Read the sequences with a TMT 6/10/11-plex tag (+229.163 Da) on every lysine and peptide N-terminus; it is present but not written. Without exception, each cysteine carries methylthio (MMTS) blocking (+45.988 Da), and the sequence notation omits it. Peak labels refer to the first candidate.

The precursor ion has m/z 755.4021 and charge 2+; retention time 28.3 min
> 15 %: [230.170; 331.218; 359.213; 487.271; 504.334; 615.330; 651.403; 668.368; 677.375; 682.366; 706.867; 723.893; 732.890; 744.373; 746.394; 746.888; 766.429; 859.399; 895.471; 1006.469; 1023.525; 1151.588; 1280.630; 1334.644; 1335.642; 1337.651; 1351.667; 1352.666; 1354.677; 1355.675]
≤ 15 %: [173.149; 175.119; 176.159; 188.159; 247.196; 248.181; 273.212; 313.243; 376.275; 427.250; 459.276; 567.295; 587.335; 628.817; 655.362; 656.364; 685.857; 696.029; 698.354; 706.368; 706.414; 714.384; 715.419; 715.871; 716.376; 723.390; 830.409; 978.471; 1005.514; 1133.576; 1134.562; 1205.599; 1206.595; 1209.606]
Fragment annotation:
y1: 376.275
y3: 504.334
y4: 651.403
y5: 766.429
y6: 895.471
y7: 1023.525
y8: 1151.588
b1: 359.213
b2: 487.271
b3: 615.330
b4: 744.373
b5: 859.399
b6: 1006.469
y7-H2O: 1005.514
y8-H2O: 1133.576
y8-NH3: 1134.562
y8-H2O 2+: 567.295
a1: 331.218
a2: 459.276
a3: 587.335
a4: 716.376
a6: 978.471
prec-H2O 2+: 746.394
prec-NH3 2+: 746.888
whole tag: 230.170
Candidate: EQQEDFAGK
Probability: 99%
Competing matches: none close
Matched intensity: 50%
Source protein: Centrosomal protein of 89 kDa (Cep89, Q9CZX2)
Position in protein: 674-682
Taxon: Mus musculus
Measured neutral mass: 1508.790 Da
Order not shown by the fragments: A7-G8

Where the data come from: The specimen is from Mus musculus. Sample details: strain: C57BL/6J; material: quadriceps muscle; extract: TiO2 phosphopeptide enrichment (acetyl-lysine flow-through); sex: female; mixed groups: young, aged, aged + Corylin, pooled reference. Proteolytic enzyme: trypsin. The experiment used Orbitrap Fusion Lumos as its mass spectrometer.